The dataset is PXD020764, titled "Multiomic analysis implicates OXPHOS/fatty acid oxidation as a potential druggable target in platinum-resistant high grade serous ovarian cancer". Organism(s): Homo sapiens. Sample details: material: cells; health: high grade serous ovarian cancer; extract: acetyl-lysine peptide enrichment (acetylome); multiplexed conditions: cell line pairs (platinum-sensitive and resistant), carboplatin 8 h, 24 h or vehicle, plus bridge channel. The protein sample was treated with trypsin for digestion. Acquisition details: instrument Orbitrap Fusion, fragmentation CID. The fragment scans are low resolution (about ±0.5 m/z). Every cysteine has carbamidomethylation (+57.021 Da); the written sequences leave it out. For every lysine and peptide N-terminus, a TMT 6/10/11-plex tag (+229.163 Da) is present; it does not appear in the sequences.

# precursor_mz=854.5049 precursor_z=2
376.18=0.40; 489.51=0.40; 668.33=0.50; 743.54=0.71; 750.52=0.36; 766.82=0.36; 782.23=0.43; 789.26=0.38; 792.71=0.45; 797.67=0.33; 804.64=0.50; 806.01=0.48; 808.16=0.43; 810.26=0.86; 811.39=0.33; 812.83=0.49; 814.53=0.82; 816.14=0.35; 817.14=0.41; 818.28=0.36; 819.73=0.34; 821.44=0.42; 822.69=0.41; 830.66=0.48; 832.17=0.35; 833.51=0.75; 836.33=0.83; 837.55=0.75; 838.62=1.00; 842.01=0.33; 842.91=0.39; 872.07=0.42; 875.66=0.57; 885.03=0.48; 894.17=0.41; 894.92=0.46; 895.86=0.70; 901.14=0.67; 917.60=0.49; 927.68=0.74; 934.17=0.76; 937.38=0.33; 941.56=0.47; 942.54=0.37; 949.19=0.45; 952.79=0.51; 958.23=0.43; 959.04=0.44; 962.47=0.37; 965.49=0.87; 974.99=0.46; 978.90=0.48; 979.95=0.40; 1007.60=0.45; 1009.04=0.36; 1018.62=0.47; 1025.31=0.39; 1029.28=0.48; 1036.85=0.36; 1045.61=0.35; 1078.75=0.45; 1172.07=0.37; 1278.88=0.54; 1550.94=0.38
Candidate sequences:
1. TVSLLALIMAYQR [90%]
Modifications: only the fixed ones; Molecular formula: C75[13C]4H135N18[15N]O20S; Calculated monoisotopic mass: 1706.9956 Da; Precursor error: -0.2 ppm; Intensity explained: 15%; Cleavages seen: 6 of 12; Protein's organism: Homo sapiens; Measured neutral mass: 1706.995 Da; Residues whose order the peaks leave open: T1-V2, S3-L4, M9-R13
Assigned peaks:
- 668.33: y5
- 743.54: b5
- 814.53: b6
- 927.68: b7
- 965.49: y8
- 1078.75: y9
- 1278.88: y11